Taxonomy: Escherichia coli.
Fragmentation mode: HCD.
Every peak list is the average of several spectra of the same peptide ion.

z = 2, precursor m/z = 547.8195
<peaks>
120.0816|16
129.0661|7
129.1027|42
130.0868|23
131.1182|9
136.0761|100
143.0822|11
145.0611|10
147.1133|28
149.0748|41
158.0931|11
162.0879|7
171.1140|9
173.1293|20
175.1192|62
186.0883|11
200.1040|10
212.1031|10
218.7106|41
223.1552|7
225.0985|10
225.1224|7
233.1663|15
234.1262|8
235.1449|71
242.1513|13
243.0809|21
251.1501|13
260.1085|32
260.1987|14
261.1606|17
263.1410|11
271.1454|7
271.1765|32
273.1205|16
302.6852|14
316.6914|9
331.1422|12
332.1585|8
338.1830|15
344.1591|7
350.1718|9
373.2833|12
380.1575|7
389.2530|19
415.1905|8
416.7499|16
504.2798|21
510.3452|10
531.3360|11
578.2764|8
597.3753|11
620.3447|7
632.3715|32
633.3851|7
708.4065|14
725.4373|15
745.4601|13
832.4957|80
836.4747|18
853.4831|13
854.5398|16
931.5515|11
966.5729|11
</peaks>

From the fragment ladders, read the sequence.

With m/z 547.8195 and charge 2+, the precursor has a neutral mass of 1093.624 Da.

y-ion ladder, read starting at the C-terminus, from H2O plus a proton (19.018):
y1 147.1133: +128.0955 = K
y2 260.1987: +113.0854 = L/I
y3 373.2833: +113.0846 = L/I
y4 510.3452: +137.0619 = H
y5 597.3753: +87.0301 = S
y6 725.4373: +128.0620 = Q
y7 853.4831: +128.0458 = Q
y8 966.5729: +113.0898 = L/I
Step from the final y ion to the whole peptide (MH+): 128.06 = Q

Sequence matched: QLQQSHLLK (theoretical mass 1093.624 Da). These steps cannot tell L from I.

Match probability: 99%
What each peak is:
129.1027,y1-H2O
130.0868,y1-NH3
147.1133,y1
225.1224,b2-NH3
242.1513,b2
260.1987,y2
373.2833,y3
510.3452,y4
597.3753,y5
708.4065,y6-NH3
725.4373,y6
836.4747,y7-NH3
853.4831,y7
966.5729,y8